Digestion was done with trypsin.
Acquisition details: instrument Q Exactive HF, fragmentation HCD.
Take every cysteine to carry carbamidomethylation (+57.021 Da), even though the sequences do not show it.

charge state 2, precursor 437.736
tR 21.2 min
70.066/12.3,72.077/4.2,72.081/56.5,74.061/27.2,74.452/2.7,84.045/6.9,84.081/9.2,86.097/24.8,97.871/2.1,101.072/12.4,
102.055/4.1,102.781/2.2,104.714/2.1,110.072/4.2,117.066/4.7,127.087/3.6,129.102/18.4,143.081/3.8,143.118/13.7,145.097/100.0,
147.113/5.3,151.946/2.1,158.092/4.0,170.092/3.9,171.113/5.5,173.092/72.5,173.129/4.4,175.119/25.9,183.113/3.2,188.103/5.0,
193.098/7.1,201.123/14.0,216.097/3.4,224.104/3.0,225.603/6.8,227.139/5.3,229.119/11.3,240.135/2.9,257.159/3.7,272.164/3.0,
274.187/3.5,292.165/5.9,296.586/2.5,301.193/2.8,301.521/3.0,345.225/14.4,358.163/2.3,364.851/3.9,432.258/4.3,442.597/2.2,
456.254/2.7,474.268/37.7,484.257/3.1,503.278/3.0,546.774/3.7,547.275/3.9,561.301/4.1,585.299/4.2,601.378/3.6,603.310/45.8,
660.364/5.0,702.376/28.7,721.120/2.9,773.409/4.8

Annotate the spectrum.
y1 +R (175.119), y2 +V (274.187), y3 +A (345.225), y4 +E (474.268), y5 +E (603.310), y6 +V (702.376), y7 +A (773.409), b2 +TA (173.092), y1-NH3 (158.092), y2-NH3 (257.159), y4-H2O (456.254), y5-H2O (585.299), a1 (74.061), a2 (145.097), internal AV-CO (143.118), internal AV (171.113), internal VE-CO (201.123), internal VE (229.119), internal VEE (358.163), V immonium (72.081), E-H2O immonium (84.045), E immonium (102.055)

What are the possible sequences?
#1 TAVEEAVR | very strong

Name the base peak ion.
The annotation at m/z 145.097 is a2, which stands for the first 2 residues (TA), charge 1+, minus CO.

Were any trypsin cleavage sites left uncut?
There are none.